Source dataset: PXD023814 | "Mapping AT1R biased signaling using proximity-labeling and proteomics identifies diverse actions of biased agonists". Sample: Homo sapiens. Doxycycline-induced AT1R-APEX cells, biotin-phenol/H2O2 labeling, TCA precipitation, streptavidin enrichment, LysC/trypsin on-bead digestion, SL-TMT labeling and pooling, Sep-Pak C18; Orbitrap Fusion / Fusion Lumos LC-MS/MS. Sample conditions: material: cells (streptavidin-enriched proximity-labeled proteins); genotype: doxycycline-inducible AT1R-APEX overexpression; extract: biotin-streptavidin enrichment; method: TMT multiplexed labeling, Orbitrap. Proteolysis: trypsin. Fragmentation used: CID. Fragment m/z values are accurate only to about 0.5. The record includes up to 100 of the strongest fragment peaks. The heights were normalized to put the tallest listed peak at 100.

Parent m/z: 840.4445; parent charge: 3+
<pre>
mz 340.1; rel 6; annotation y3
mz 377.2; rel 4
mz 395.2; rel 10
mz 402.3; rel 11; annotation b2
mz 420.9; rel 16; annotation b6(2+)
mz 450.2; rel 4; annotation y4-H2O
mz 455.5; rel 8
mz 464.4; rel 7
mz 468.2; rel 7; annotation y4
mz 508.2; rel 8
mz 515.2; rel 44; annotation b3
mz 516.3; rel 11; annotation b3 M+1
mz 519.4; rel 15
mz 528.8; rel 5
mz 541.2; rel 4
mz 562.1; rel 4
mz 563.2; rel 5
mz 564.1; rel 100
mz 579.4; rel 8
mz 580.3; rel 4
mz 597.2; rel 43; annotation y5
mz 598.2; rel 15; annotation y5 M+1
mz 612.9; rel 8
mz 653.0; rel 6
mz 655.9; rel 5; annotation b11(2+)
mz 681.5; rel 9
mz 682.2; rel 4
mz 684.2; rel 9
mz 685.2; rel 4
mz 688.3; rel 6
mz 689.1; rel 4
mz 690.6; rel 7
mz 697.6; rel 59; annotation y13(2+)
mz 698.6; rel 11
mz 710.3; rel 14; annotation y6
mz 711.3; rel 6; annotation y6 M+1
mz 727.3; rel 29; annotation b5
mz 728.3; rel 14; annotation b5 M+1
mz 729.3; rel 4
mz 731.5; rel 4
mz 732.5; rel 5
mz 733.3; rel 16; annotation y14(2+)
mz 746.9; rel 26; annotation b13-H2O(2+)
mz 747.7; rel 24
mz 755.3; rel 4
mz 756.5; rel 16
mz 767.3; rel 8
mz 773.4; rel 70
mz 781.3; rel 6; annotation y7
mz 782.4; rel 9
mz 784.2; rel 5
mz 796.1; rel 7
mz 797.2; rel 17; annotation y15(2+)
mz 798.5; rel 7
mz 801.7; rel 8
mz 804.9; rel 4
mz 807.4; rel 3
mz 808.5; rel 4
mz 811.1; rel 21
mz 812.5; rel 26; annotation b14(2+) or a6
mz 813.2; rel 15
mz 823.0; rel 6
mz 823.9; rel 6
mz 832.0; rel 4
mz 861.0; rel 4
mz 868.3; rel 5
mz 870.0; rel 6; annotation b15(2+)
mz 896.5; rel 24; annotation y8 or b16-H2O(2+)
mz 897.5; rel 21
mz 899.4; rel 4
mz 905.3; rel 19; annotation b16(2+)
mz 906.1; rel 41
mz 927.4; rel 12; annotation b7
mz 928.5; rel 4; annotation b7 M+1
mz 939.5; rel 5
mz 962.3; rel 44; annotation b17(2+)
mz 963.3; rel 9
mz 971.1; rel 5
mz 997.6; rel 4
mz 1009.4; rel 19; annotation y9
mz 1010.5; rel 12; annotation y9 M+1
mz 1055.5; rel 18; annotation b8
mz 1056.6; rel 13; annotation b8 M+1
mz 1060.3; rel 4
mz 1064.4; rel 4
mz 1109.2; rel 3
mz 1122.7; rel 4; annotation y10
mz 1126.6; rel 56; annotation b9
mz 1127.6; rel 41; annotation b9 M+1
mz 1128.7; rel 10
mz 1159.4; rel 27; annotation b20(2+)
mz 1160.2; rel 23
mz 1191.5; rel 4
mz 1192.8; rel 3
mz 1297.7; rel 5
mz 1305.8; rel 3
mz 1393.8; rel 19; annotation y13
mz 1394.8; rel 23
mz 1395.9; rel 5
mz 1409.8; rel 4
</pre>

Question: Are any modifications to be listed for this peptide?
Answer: Yes. To be listed: a TMT 6/10/11-plex tag on the N-terminus.

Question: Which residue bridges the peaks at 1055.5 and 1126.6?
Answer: With a residue mass of 71.0, alanine (A) matches the gap of 71.1.

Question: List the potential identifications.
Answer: (tmt)-GDIPDLSQAPSSLLDALEQHLA
Confidence: confident, 99%
Runners-up: none found

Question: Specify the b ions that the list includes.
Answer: b2, b3, b5, b6, b7, b8, b9, b11, b15, b16, b17 and b20.

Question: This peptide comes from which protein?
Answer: Phosphatidylinositol-binding clathrin assembly protein (PICALM, Q13492), residues 262 to 283.

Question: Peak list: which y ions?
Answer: y3, y4, y5, y6, y7, y9, y10, y13, y14 and y15.